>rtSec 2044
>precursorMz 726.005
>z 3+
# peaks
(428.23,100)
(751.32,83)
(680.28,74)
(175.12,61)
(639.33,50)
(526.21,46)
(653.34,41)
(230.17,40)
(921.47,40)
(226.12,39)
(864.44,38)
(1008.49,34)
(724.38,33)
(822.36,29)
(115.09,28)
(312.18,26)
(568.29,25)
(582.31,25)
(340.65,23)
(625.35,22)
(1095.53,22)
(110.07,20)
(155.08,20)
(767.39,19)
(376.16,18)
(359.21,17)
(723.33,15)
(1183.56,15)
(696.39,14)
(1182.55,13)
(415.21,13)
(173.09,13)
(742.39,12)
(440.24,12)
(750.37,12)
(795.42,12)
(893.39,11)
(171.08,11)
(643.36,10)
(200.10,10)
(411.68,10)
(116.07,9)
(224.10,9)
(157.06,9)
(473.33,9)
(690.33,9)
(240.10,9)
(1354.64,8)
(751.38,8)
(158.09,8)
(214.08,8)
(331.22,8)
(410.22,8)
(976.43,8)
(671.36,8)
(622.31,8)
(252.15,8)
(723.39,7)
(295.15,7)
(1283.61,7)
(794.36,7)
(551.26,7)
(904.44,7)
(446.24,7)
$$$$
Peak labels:
Imm-H: 110.07
internal PG: 155.08
y1-17: 158.09
internal AT: 173.09
y1: 175.12
internal QA: 200.10
internal PQ: 226.12
tag ion: 230.17
y2-17: 295.15
y2: 312.18
a1: 331.22
b1: 359.21
b2-98: 428.23
y3: 440.24
b2: 526.21
y4-17: 551.26
y4: 568.29
b4-98: 582.31
y5-17: 622.31
y5: 639.33
b5-98: 653.34
b4: 680.28
internal PQAQQH: 690.33
a5: 723.33
b6-98: 724.38
y6-17: 750.37
b5: 751.32
y6: 767.39
a6: 794.36
b7-98: 795.42
b6: 822.36
y7: 864.44
b7: 893.39
y8-17: 904.44
y8: 921.47
b8-18: 976.43
y9: 1008.49
y10: 1095.53
y11: 1182.55
y11 isotope: 1183.56
y12: 1283.61
y13: 1354.64
Best candidate: [+229.1629]-ES[+79.9663]PGAAATSSSGPQAQQHR
Certainty: 99%
Modifications: a TMT 6/10/11-plex tag on the N-terminus and phosphorylation on S2; Formula: C82[13C]4H140N28[15N]O35P; Share of listed intensity explained: 81%; Protein match: 7SK snRNA methylphosphate capping enzyme (MEPCE, Q7L2J0); Taxon: Homo sapiens; Observed mass: 2174.993 Da

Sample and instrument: This sample is of Homo sapiens origin. Phosphoproteomics of three human biliary tract cancer cell lines treated briefly with the LAT1 inhibitor JPH203 versus untreated controls. Cells were treated for 15 or 30 minutes to find immediate phosphorylation signaling changes. The sample: material: biliary tract cancer cells; strain: KKU-100; time: 30 min; extract: Fe(III)-IMAC phosphopeptide enrichment. Proteins were cut into peptides with trypsin. Tandem mass spectra were obtained on Q Exactive.